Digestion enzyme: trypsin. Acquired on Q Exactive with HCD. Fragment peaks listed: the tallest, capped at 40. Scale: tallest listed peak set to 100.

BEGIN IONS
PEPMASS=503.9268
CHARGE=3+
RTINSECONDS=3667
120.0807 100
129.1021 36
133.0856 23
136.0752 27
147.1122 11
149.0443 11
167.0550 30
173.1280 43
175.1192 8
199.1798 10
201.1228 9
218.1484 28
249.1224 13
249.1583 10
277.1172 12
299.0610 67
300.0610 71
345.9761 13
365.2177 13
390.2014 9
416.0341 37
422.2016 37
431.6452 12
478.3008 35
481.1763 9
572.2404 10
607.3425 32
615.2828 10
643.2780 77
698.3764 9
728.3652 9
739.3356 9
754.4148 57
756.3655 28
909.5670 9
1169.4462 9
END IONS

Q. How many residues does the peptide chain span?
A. The peptide has 13 residues.

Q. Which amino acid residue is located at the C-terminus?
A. The residue is lysine (K).

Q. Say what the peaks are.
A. y(1) +K at 147.1122, y(2) +A at 218.1484, y(3) +F at 365.2177, y(4) +L at 478.3008, y(5) +E at 607.3425, y(6) +F at 754.4148, b(5) at 572.2404, b(6) +A at 643.2780, b(7) +I at 756.3655, y(1)-H2O at 129.1021, y(2)-NH3 at 201.1228, b(7)-NH3 at 739.3356, a(6) at 615.2828, a(7) at 728.3652, int FE-CO at 249.1224, int FE at 277.1172, int IFE at 390.2014, imm F at 120.0807

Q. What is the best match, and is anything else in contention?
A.
1. NADRDAIFELFAK	99%